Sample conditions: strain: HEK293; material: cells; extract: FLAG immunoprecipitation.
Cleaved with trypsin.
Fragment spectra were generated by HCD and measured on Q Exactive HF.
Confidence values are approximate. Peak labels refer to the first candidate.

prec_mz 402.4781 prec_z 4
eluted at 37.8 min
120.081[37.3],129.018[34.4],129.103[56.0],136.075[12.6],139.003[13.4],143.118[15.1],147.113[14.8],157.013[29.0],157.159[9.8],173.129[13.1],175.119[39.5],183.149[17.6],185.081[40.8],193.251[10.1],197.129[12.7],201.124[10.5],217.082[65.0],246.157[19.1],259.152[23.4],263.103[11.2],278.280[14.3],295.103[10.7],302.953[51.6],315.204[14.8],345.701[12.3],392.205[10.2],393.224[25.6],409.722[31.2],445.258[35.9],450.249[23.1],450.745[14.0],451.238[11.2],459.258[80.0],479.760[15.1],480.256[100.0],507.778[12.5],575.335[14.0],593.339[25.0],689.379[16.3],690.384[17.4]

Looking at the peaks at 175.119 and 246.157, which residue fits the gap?
The separation is 71.038, consistent with alanine (A) at residue mass 71.037.

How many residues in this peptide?
Number of residues: 15.

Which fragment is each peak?
- 120.081: F immonium
- 129.103: b2^2+
- 173.129: internal-LS-28
- 175.119: y1
- 197.129: internal-VP
- 201.124: internal-LS
- 246.157: y2
- 345.701: y6^2+
- 393.224: y3
- 409.722: b8^2+
- 450.249: b9-18^2+
- 450.745: b9-17^2+
- 459.258: b9^2+
- 480.256: y4
- 507.778: b10^2+
- 575.335: y5-18
- 593.339: y5
- 690.384: y6

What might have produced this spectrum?
KKKDGSSSVPLSFAR (near certain, 99%)

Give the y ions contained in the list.
y1, y2, y3, y4, y5 and y6.

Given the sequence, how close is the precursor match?
m/z calculated: 402.4782. Resulting error: -0.3 ppm.